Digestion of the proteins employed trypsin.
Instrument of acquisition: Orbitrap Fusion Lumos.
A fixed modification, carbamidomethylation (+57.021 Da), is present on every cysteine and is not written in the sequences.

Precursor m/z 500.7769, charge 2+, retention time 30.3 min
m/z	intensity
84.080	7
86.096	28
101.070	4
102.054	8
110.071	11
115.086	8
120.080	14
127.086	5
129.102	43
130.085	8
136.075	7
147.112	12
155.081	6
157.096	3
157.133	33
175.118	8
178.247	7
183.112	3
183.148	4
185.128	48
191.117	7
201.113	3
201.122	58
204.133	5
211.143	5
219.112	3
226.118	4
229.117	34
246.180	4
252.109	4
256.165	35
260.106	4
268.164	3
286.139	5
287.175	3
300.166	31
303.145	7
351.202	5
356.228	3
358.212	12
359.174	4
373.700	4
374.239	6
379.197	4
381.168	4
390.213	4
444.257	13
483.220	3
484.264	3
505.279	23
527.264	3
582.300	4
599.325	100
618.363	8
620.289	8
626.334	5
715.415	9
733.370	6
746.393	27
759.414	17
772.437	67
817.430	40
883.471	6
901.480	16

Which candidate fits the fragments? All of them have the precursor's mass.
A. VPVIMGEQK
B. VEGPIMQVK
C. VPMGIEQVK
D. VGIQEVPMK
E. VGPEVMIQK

Choose B, VEGPIMQVK. Matched b and y fragment ions: 2 for A, 11 for B, 4 for C, 3 for D and 4 for E.

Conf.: very strong
Fragment annotation: 147.112 y1, 246.180 y2, 374.239 y3, 505.279 y4, 618.363 y5, 715.415 y6, 358.212 y6++, 772.437 y7, 901.480 y8, 229.117 b2, 286.139 b3, 129.102 y1-H2O, 130.085 y1-NH3, 356.228 y3-H2O, 883.471 y8-H2O, 201.122 a2, 268.164 internal-GPI, 359.174 internal-MQV, 84.080 Imm-K-NH3, 86.096 Imm-L/I, 101.070 Imm-Q, 102.054 Imm-E